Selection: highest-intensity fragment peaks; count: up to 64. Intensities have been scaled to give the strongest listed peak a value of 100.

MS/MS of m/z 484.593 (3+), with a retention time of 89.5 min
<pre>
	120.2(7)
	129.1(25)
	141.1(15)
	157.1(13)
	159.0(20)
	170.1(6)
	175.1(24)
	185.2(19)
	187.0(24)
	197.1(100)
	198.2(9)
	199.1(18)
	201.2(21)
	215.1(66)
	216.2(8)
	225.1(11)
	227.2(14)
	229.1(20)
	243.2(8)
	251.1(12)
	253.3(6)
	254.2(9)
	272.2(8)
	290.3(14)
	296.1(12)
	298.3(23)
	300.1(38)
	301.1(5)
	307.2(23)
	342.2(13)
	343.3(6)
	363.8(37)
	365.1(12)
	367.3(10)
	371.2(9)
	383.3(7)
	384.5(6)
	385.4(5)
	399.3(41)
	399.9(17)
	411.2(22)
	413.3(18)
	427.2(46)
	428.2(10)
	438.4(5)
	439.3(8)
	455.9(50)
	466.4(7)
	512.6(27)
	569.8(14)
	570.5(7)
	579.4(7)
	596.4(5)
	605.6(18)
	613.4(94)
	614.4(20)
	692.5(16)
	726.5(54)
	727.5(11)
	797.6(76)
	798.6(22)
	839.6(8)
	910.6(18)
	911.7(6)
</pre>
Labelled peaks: y1-H2O 157.1, immonium W 159.0, y1 175.1, a2 215.1, b2 243.2, y2-H2O 272.2, y2 290.3, y4++ 307.2, y8+++ 342.2, b7++ 363.8, y6++ 399.3, b4-H2O or b8-H2O++ 411.2, y3 427.2, y3 isotope 428.2, y7++ 455.9, y8++ 512.6, y9++ 569.8, y10++ 605.6, y4 613.4, y4 isotope 614.4, y5 or b7 726.5, y6 797.6, y6 isotope 798.6, b8 839.6, y7 910.6, y7 isotope 911.7
Match: EIADLLALWHDR (prob. 0.99)
Elemental formula: C66H102N18O19
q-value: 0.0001
Order not shown by the fragments: E1-I2

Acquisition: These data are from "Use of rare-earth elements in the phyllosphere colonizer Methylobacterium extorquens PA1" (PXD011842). Sample organism: Methylorubrum extorquens PA1. The sample: strain: PA1; material: bacterial cells. Digestion protease: trypsin. Tandem mass spectra were obtained on Orbitrap Fusion by means of HCD fragmentation. Fragment tolerance: 0.5 m/z.